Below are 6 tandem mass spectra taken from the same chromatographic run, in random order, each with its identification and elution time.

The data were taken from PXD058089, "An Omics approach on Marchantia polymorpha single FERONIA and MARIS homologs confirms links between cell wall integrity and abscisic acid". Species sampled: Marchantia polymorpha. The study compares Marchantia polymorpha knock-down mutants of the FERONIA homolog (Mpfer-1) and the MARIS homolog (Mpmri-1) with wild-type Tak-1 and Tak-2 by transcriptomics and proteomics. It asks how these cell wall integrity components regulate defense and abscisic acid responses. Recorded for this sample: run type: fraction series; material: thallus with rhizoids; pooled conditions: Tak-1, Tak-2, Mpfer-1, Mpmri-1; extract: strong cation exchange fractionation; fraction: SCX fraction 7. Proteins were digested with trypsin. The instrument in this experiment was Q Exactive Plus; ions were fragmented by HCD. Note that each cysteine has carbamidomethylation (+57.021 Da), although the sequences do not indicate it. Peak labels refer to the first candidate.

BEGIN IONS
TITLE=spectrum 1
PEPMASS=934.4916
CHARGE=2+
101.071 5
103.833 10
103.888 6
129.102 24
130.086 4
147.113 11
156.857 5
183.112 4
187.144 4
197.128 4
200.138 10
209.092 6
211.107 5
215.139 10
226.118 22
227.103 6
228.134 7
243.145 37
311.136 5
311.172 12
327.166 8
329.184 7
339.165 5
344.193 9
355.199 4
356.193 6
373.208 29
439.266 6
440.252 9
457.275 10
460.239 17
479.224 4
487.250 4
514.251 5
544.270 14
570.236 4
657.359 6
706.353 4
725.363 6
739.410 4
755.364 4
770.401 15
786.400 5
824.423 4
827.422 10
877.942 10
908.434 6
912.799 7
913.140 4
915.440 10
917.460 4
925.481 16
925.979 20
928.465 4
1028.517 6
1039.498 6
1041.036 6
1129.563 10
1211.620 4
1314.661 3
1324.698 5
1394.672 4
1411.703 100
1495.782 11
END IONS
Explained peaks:
* 129.102 = y1-H2O
* 130.086 = y1-NH3
* 147.113 = y1
* 187.144 = a2
* 197.128 = b2-H2O
* 209.092 = internal-PE-H2O
* 215.139 = b2
* 227.103 = internal-PE
* 243.145 = internal-NK
* 311.172 = b3-H2O
* 329.184 = b3
* 344.193 = internal-TNK
* 355.199 = y3-H2O
* 373.208 = y3
* 439.266 = b4-H2O
* 440.252 = b4-NH3
* 457.275 = b4
* 487.250 = y4
* 544.270 = y5
* 657.359 = y6
* 706.353 = y13 2+
* 739.410 = b7
* 770.401 = y14 2+
* 786.400 = y7
* 827.422 = y15 2+
* 877.942 = y16 2+
* 915.440 = y8
* 925.481 = p-H2O 2+
* 925.979 = p-NH3 2+
* 1028.517 = y9
* 1129.563 = y10
* 1211.620 = b11
* 1314.661 = y12
* 1324.698 = b12
* 1394.672 = y13-NH3
* 1411.703 = y13
* 1495.782 = b14
Assignment: LTNKPNATIEEIGNPEK
Estimated confidence: 0.99
Could also be: none close
RT (min): 50.6

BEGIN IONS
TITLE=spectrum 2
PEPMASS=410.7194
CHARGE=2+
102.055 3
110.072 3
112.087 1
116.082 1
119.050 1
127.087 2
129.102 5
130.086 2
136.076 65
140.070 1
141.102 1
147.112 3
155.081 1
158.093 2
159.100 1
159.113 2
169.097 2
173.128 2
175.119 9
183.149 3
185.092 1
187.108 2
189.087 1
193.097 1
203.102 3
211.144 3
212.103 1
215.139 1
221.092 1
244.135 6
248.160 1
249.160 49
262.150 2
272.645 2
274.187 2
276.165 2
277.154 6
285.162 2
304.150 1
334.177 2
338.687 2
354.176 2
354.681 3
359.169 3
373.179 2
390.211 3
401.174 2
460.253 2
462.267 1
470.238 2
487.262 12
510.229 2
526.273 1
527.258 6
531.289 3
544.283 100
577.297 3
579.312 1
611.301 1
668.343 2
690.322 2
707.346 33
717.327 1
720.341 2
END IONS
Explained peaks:
* 112.087 = Imm-R-NH3
* 127.087 = internal-GP-CO
* 136.076 = Imm-Y
* 155.081 = internal-GP
* 158.093 = y1-NH3
* 175.119 = y1
* 193.097 = internal-YG-CO
* 212.103 = internal-PN
* 221.092 = internal-YG
* 244.135 = y4 2+
* 249.160 = a2
* 272.645 = y5 2+
* 276.165 = y2
* 277.154 = b2
* 334.177 = b3
* 354.176 = y6 2+
* 373.179 = y3-NH3
* 390.211 = y3
* 470.238 = y4-NH3
* 487.262 = y4
* 526.273 = y5-H2O
* 527.258 = b5-H2O
* 544.283 = y5
* 690.322 = y6-NH3
* 707.346 = y6
Assignment: LYGPNTR
Estimated confidence: 0.99
Could also be: none close
RT (min): 23.1

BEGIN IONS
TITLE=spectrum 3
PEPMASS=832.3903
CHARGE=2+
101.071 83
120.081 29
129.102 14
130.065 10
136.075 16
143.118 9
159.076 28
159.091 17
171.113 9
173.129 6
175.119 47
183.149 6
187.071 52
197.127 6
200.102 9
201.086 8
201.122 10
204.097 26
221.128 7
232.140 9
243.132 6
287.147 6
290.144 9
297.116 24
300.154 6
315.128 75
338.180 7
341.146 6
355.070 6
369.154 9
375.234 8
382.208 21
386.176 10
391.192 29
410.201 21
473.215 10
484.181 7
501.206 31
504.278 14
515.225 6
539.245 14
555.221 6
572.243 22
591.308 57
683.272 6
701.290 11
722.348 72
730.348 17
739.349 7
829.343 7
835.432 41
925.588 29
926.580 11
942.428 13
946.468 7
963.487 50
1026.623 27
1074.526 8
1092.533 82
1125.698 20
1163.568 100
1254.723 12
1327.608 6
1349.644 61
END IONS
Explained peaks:
* 101.071 = Imm-Q
* 159.076 = a2
* 159.091 = Imm-W
* 173.129 = internal-SL-CO
* 175.119 = y1
* 187.071 = b2
* 200.102 = internal-AQ
* 201.086 = internal-AE
* 201.122 = internal-SL
* 290.144 = y2
* 297.116 = b3-H2O
* 315.128 = b3
* 391.192 = y3
* 473.215 = a4
* 484.181 = b4-NH3
* 501.206 = b4
* 504.278 = y4
* 515.225 = internal-QWAE
* 555.221 = b5-NH3
* 572.243 = b5
* 591.308 = y5
* 683.272 = b6-H2O
* 701.290 = b6
* 722.348 = y6
* 730.348 = y12-H2O 2+
* 739.349 = y12 2+
* 829.343 = b7
* 835.432 = y7
* 942.428 = b8
* 946.468 = y8-NH3
* 963.487 = y8
* 1074.526 = y9-H2O
* 1092.533 = y9
* 1163.568 = y10
* 1349.644 = y11
Assignment: DAQWAEQIMSLTDR
Estimated confidence: 0.99
Could also be: none close
RT (min): 91.1

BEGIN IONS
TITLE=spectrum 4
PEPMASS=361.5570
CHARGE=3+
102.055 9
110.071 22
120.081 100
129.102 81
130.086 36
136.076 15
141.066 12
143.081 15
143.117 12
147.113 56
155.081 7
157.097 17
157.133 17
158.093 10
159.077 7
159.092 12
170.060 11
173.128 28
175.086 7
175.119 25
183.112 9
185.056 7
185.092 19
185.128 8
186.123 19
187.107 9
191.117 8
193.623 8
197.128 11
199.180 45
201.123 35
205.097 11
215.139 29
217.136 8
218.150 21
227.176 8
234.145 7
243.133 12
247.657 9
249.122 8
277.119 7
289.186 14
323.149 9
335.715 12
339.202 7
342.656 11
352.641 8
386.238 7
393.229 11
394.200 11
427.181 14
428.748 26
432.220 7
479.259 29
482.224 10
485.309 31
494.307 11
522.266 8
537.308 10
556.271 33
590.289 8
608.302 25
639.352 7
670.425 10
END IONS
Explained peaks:
* 129.102 = y1-H2O
* 130.086 = y1-NH3
* 147.113 = y1
* 199.180 = a2
* 201.123 = y2-NH3
* 218.150 = y2
* 227.176 = b2
* 289.186 = y3
* 335.715 = y7 2+
* 339.202 = b7-H2O 2+
* 393.229 = y8 2+
* 428.748 = y9 2+
* 485.309 = y5
* 670.425 = y7
Assignment: LIADGKPVAAK
Estimated confidence: 0.99
Could also be: none close
RT (min): 26.0

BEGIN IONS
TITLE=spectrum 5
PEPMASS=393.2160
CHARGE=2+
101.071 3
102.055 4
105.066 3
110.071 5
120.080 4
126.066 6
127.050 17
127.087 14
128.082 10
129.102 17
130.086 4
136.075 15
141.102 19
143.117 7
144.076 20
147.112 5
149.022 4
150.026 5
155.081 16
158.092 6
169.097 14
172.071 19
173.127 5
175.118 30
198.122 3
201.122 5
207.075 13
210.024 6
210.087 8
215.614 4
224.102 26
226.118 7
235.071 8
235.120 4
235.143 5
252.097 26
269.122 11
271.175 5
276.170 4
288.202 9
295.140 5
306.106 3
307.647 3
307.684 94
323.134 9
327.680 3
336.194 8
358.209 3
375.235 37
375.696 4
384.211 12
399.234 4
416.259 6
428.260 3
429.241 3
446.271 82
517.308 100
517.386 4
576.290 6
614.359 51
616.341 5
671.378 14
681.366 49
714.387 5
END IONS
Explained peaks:
* 127.087 = internal-GP-CO
* 141.102 = internal-PA-CO
* 144.076 = a2
* 155.081 = internal-GP
* 158.092 = y1-NH3
* 169.097 = internal-PA
* 172.071 = b2
* 173.127 = internal-SL-CO
* 175.118 = y1
* 201.122 = internal-SL
* 226.118 = internal-GPA
* 252.097 = b3-NH3
* 269.122 = b3
* 271.175 = y2-NH3
* 288.202 = y2
* 307.684 = y6 2+
* 323.134 = b4-NH3
* 327.680 = y7-NH3 2+
* 336.194 = y7 2+
* 358.209 = y3-NH3
* 375.235 = y3
* 384.211 = p-H2O 2+
* 428.260 = y4-H2O
* 429.241 = y4-NH3
* 446.271 = y4
* 517.308 = y5
* 614.359 = y6
* 671.378 = y7
Assignment: NGPAASLR
Estimated confidence: 0.99
Could also be: none close
RT (min): 18.0

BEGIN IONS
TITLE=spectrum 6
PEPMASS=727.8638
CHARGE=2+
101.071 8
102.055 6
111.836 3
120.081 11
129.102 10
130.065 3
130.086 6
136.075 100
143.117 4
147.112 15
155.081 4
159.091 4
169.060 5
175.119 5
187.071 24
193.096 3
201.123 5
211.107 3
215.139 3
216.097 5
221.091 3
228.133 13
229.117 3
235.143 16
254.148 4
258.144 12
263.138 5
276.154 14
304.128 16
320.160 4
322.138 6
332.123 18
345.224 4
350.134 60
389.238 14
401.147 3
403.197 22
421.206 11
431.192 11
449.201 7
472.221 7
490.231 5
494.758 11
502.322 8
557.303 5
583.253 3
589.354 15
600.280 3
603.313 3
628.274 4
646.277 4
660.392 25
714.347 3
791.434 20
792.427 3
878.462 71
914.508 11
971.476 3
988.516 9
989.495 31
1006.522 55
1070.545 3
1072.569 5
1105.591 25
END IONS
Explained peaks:
* 101.071 = Imm-Q
* 102.055 = a1
* 129.102 = y1-H2O
* 130.086 = y1-NH3
* 136.075 = Imm-Y
* 147.112 = y1
* 169.060 = b2-H2O
* 187.071 = b2
* 193.096 = internal-GY-CO
* 201.123 = internal-SL
* 216.097 = internal-QS
* 221.091 = internal-GY
* 228.133 = internal-VQ
* 235.143 = internal-YV-CO
* 258.144 = y2-H2O
* 263.138 = internal-YV
* 276.154 = y2
* 320.160 = internal-GYV
* 322.138 = a3
* 332.123 = b3-H2O
* 350.134 = b3
* 389.238 = y3
* 403.197 = internal-MASL
* 421.206 = a4
* 431.192 = b4-H2O
* 449.201 = b4
* 494.758 = y9-H2O 2+
* 502.322 = y4
* 589.354 = y5
* 646.277 = b6-H2O
* 660.392 = y6
* 791.434 = y7
* 878.462 = y8
* 988.516 = y9-H2O
* 989.495 = y9-NH3
* 1006.522 = y9
* 1105.591 = y10
Assignment: EGYVQSMASLIEK
Estimated confidence: 0.99
Could also be: none close
RT (min): 83.0